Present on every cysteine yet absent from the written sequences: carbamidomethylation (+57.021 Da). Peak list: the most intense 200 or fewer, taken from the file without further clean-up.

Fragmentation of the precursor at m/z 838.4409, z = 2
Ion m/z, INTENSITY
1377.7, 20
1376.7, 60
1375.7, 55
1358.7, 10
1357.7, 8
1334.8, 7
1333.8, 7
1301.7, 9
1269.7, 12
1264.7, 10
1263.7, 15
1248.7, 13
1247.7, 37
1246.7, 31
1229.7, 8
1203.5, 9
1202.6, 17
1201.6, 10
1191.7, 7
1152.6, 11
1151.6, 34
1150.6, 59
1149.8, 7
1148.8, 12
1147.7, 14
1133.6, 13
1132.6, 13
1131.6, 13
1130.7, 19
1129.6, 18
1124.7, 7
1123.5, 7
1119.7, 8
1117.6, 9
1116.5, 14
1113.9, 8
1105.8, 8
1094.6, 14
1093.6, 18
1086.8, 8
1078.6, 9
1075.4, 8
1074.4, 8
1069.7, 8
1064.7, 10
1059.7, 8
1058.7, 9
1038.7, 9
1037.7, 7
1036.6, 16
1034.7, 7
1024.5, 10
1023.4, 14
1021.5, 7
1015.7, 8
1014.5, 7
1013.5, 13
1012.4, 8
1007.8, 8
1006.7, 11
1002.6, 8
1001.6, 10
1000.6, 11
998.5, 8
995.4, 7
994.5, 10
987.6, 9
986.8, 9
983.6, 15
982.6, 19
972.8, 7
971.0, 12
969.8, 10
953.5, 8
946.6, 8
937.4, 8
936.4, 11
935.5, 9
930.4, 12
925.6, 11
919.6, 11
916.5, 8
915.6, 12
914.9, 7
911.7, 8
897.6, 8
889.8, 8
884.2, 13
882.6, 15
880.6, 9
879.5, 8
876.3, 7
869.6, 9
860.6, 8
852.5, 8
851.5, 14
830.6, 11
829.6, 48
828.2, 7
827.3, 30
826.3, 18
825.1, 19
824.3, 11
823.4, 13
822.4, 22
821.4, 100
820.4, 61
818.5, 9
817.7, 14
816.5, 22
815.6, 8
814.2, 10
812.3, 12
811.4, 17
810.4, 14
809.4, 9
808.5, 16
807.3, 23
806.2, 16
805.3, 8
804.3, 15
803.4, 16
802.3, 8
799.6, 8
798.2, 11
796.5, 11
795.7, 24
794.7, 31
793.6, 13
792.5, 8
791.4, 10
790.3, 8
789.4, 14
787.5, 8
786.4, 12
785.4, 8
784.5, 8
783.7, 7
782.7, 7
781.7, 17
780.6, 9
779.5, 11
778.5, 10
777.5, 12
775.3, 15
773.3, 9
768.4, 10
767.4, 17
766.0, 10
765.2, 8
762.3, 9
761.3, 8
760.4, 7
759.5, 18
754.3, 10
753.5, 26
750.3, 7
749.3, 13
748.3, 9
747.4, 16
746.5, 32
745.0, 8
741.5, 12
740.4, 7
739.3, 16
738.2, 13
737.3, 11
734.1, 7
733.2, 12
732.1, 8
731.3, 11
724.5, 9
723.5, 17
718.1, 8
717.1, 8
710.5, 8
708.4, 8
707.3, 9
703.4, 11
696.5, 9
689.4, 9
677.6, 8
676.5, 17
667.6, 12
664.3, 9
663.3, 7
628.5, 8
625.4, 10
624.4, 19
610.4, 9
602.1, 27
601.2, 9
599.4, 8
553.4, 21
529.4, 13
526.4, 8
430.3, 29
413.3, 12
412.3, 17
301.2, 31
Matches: {"AIVEIGGTQMFVEPGK": "99%"}
Modifications: none; Bonds covered: 11 of 15; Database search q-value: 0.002; Protein match: Uncharacterized protein (CHLRE_06g299000v5, A8IP00); Protein positions: 79-94; Taxon: Chlamydomonas reinhardtii; Neutral mass: 1674.867 Da; Termini: one end was not made by the enzyme; Order not fixed by the main ion series: A1-I2, V3-E4, P14-K16
Ions assigned:
301.2  y3
430.3  y4
526.4  b5
676.5  y6
677.6  y6 isotope
741.5  b8
746.5  y14++
829.6  p-H2O++
851.5  b9-H2O
852.5  b9-H2O isotope
869.6  b9
935.5  y8
1000.6  b10
1036.6  y9
1037.7  y9 isotope
1093.6  y10
1094.6  y10 isotope
1129.6  b11-H2O
1147.7  b11
1148.8  b11 isotope
1150.6  y11
1151.6  y11 isotope
1229.7  b12-NH3
1246.7  b12
1263.7  y12
1264.7  y12 isotope
1357.7  b13-H2O
1358.7  b13-NH3
1375.7  b13

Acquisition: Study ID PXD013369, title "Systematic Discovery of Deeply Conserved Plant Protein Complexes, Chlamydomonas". Sampled organism(s): Chlamydomonas reinhardtii. Conditions of this sample: run type: fraction series; material: whole cells; fraction: 50. The proteins underwent trypsin digestion. MS/MS fragmentation: CID. Fragments were measured at unit resolution, so match them within 0.5 m/z.